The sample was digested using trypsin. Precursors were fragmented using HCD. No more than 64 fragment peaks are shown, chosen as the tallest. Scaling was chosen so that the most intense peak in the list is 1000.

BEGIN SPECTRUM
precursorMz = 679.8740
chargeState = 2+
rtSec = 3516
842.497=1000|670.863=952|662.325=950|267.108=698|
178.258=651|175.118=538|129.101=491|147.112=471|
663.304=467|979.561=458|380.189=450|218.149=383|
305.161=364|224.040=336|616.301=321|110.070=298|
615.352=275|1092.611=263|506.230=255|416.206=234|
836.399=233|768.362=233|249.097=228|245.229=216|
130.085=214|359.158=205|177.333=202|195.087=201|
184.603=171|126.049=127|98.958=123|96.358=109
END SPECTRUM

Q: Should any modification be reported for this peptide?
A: No, none.

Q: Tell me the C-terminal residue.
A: The residue is lysine (K).

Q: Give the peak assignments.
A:
  147.112 y1 +K
  218.149 y2 +A
  842.497 y8
  979.561 y9 +H
  615.352 y11(2+) +HI
  267.108 b2 +EH
  380.189 b3 +I
  129.101 y1-H2O
  130.085 y1-NH3
  249.097 b2-H2O
  670.863 prec-H2O(2+)
  110.070 imm. H

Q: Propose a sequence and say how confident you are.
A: EHIHPIITEAAK, probability 99%

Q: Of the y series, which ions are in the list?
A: y1, y2, y8, y9 and y11.

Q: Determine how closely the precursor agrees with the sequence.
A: The calculated value is m/z 679.8750, and the resulting error is -1.4 ppm.

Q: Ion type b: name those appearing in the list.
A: b2 and b3.

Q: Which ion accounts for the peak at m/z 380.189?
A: m/z 380.189, ion b3, the first 3 residues (EHI), charge 1+.